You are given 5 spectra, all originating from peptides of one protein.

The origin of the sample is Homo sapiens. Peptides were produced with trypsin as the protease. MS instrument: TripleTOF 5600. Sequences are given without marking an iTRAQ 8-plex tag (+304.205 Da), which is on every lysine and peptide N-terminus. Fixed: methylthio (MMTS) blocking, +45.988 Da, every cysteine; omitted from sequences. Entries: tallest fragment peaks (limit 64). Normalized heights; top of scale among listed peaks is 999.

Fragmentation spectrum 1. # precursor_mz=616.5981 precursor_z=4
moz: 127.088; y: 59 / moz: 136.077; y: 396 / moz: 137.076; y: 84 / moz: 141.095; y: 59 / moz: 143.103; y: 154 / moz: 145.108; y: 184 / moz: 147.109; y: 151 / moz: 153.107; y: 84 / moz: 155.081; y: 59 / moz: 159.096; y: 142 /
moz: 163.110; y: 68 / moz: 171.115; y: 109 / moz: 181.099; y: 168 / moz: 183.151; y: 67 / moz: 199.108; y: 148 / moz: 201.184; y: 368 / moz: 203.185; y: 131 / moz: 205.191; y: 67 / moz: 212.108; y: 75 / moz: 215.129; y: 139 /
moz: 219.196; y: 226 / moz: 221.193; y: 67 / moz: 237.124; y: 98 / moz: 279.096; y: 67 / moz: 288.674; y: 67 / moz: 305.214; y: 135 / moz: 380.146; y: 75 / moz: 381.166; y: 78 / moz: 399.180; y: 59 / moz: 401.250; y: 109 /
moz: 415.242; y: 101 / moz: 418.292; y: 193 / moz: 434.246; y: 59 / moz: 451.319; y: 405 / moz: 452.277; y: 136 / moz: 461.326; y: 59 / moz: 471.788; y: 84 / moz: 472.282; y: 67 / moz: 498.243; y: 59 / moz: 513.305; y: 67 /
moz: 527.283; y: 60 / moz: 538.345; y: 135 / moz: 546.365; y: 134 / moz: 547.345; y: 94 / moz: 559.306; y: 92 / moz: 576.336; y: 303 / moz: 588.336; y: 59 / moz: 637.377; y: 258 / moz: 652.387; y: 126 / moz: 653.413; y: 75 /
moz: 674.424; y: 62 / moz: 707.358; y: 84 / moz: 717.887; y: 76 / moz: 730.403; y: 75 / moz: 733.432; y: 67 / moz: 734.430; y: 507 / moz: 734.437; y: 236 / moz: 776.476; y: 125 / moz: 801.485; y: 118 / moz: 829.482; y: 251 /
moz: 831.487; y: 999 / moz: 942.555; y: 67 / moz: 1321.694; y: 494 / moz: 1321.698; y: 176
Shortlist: {"RDPGVITYDLPTPPGEK": "99%"}
Fragment assignments:
451.319	y1
637.377	y3
734.437	y4
831.487	y5
576.336	b2
288.674	b2^2
730.403	b4
829.482	b5
415.242	b5^2
942.555	b6
471.788	b6^2
1321.698	b9
717.887	b10^2
559.306	b2-NH3
513.305	b7-H2O^2
801.485	a5
380.146	internal-TYD
136.077	Imm-Y

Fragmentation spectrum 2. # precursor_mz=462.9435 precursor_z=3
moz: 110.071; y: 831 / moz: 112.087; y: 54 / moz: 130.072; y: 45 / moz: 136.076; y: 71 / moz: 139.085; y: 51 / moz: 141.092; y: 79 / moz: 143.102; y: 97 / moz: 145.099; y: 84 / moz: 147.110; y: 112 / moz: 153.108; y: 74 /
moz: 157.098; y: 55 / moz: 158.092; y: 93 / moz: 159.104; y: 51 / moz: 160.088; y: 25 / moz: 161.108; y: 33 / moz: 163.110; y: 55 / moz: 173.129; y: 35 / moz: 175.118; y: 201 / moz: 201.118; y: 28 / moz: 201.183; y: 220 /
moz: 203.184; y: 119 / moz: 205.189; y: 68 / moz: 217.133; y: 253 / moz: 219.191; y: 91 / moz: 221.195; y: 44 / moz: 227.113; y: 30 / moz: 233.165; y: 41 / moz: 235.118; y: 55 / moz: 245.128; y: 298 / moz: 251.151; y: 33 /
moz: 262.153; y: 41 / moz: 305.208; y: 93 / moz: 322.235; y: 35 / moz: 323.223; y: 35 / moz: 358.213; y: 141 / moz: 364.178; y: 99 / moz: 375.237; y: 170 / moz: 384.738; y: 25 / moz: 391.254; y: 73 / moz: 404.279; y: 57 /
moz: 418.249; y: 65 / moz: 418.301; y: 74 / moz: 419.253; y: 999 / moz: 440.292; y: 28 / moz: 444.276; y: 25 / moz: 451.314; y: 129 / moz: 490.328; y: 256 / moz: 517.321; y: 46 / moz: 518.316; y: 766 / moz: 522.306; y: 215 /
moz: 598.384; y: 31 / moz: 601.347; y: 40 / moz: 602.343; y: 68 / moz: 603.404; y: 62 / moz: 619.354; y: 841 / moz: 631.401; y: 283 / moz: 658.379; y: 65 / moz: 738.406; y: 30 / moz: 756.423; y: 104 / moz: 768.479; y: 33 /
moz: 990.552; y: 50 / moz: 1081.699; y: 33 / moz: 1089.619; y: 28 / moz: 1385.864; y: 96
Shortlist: {"NVIHPFLSR": "99%"}
Fragment assignments:
175.118	y1
262.153	y2
375.237	y3
522.306	y4
619.354	y5
756.423	y6
419.253	b1
518.316	b2
631.401	b3
768.479	b4
384.738	b4^2
158.092	y1-NH3
245.128	y2-NH3
358.213	y3-NH3
601.347	y5-H2O
738.406	y6-H2O
391.254	a1
490.328	a2
603.404	a3
235.118	internal-HP
251.151	internal-IH
110.071	Imm-H
112.087	Imm-R-NH3

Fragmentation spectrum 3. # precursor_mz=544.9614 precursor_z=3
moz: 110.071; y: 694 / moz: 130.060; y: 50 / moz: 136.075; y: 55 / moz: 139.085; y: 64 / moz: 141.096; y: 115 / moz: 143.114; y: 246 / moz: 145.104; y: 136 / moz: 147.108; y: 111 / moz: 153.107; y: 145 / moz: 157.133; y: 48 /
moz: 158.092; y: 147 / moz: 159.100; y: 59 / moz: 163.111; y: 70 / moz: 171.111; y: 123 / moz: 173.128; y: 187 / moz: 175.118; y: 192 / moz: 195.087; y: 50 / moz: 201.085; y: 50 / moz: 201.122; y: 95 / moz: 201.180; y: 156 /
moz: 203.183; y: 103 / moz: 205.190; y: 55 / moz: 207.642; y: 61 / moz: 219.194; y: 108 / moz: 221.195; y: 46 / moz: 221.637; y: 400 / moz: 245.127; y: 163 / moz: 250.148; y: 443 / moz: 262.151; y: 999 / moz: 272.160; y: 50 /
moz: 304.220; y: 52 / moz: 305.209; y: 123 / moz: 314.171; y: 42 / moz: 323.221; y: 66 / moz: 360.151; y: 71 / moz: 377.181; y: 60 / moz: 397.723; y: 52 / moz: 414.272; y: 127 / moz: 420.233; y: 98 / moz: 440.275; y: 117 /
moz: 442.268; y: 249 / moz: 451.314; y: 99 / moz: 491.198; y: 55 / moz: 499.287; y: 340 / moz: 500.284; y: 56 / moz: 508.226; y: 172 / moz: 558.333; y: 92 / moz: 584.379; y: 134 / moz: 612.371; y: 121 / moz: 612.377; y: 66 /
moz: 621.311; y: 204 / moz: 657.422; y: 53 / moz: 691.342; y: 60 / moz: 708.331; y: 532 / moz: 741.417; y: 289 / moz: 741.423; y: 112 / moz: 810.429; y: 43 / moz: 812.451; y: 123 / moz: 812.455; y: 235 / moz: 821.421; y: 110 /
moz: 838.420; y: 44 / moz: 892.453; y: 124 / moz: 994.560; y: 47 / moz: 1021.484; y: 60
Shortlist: {"HGLEAISIMDSR": "99%"}
Fragment assignments:
175.118	y1
262.151	y2
377.181	y3
508.226	y4
621.311	y5
708.331	y6
821.421	y7
892.453	y8
1021.484	y9
442.268	b1
221.637	b1^2
499.287	b2
250.148	b2^2
612.377	b3
741.417	b4
812.455	b5
158.092	y1-NH3
245.127	y2-NH3
360.151	y3-NH3
491.198	y4-NH3
397.723	b5-H2O^2
994.560	b7-H2O
414.272	a1
584.379	a3
171.111	internal-GL
173.128	internal-IS-CO
201.085	internal-EA
201.122	internal-IS
272.160	internal-AIS
314.171	internal-LEA
110.071	Imm-H
305.209	cleaved tag

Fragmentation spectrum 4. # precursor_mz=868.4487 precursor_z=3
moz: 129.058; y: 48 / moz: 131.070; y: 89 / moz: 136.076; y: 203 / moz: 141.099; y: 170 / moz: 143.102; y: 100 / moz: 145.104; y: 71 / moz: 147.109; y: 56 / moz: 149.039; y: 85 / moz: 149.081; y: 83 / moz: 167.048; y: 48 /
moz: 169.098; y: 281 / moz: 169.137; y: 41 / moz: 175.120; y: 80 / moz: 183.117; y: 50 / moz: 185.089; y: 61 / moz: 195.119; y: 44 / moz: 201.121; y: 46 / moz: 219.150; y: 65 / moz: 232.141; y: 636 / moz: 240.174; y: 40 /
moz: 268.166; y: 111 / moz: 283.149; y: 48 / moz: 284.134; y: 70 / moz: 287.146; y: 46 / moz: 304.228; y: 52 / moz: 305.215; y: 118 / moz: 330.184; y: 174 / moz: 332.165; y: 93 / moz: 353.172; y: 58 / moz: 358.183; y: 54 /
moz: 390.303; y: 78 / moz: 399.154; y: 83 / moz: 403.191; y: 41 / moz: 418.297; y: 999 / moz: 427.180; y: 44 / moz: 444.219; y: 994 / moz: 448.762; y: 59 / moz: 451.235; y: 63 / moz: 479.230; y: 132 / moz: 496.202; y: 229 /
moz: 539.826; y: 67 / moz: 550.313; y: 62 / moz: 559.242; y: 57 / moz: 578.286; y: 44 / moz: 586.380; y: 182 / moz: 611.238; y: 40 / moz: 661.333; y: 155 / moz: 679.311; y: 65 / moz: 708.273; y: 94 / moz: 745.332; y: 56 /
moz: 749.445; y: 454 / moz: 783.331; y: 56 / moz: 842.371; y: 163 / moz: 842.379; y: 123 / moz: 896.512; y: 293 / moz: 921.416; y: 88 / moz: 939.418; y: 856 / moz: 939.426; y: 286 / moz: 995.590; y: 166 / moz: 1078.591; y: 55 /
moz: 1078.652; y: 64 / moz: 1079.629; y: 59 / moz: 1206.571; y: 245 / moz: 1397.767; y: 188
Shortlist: {"IPAYFVTVSDPAVPPGEDPDGR": "99%"}
Fragment assignments:
175.120	y1
232.141	y2
444.219	y4
559.242	y5
842.371	y8
939.418	y9
1206.571	y12
418.297	b1
586.380	b3
749.445	b4
896.512	b5
995.590	b6
1397.767	b10
921.416	y9-H2O
390.303	a1
169.098	internal-PA
268.166	internal-PAV
399.154	internal-PGED
479.230	internal-PAYF
496.202	internal-PPGED
136.076	Imm-Y
305.215	cleaved tag

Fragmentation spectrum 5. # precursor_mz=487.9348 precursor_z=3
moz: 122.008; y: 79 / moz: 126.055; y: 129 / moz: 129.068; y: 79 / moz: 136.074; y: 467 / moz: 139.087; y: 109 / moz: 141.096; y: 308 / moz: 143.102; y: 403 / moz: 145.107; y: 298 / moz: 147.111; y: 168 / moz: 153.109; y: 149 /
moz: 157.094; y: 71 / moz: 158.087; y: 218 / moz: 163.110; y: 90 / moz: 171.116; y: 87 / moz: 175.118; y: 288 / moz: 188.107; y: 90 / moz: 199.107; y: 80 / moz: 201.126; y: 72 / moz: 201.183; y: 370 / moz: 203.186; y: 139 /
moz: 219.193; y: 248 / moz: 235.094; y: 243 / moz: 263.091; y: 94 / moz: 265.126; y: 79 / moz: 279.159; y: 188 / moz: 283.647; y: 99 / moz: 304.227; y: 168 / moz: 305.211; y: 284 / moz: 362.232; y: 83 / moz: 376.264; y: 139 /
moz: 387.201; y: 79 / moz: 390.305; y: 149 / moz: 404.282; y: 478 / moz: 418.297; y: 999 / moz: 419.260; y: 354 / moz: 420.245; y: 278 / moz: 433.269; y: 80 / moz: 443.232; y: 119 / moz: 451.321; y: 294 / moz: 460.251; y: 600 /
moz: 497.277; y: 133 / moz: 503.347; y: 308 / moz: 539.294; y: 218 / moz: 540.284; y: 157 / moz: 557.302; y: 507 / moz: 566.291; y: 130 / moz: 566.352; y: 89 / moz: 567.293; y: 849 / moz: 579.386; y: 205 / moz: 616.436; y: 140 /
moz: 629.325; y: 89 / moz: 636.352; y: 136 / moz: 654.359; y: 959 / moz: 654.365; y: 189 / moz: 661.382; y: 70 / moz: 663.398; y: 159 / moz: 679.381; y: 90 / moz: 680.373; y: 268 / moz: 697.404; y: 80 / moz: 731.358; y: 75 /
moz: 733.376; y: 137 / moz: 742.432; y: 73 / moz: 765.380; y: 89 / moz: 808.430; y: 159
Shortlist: {"ICLQPPPTSR": "99%"}
Fragment assignments:
175.118	y1
460.251	y4
557.302	y5
279.159	y5^2
654.359	y6
418.297	b1
567.293	b2
680.373	b3
808.430	b4
443.232	y4-NH3
540.284	y5-NH3
636.352	y6-H2O
765.380	y7-NH3
390.305	a1
539.294	a2
199.107	internal-PT
305.211	cleaved tag

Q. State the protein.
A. Valine--tRNA ligase (VARS1, P26640).

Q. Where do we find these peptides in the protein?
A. ICLQPPPTSR (40-49), RDPGVITYDLPTPPGEK (273-289), NVIHPFLSR (563-571), HGLEAISIMDSR (607-618), IPAYFVTVSDPAVPPGEDPDGR (731-752).

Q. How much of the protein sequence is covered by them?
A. 70 of 1264 residues; coverage 6%.